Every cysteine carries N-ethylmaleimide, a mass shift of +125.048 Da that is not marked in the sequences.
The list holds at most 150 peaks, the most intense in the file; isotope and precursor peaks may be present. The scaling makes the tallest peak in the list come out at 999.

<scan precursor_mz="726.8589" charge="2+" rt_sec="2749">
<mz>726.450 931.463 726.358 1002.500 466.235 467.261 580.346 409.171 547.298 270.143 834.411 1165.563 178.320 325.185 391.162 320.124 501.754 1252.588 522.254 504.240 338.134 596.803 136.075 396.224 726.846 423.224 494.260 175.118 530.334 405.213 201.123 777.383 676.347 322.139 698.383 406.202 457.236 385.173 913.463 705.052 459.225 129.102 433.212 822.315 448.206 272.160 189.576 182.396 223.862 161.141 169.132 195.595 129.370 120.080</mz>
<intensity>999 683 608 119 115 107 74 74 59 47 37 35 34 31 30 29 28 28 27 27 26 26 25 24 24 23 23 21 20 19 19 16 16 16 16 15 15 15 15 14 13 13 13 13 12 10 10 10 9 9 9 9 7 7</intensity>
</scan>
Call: LSSYAPGTEPFQR
Confidence in the match: 0.99
Modified residues: none; Intensity explained: 40%; Backbone bonds with an ion: 8 of 12; Measured neutral mass: 1451.703 Da
Marked peaks:
immonium F 120.080
immonium Y 136.075
y1 175.118
b2 201.123
b3-H2O 270.143
internal-SSY-H2O 320.124
internal-SYA 322.139
internal-SSY 338.134
internal-PGTE 385.173
internal-SSYA 409.171
b4-H2O 433.212
y8++ 466.235
a5 494.260
y9++ 501.754
b5-H2O 504.240
b5 522.254
y4 547.298
y5 676.347
b8 777.383
y7 834.411
y8 931.463
y9 1002.500
y10 1165.563
y11 1252.588

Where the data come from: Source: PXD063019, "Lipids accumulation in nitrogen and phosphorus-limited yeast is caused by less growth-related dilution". Organisms in this study: Yarrowia lipolytica and Rhodotorula toruloides. Experimental condition: strain: IFO0880; material: cells; method: label-free data-dependent acquisition, Orbitrap Fusion Lumos. enzyme=trypsin. Fragmentation was done with HCD.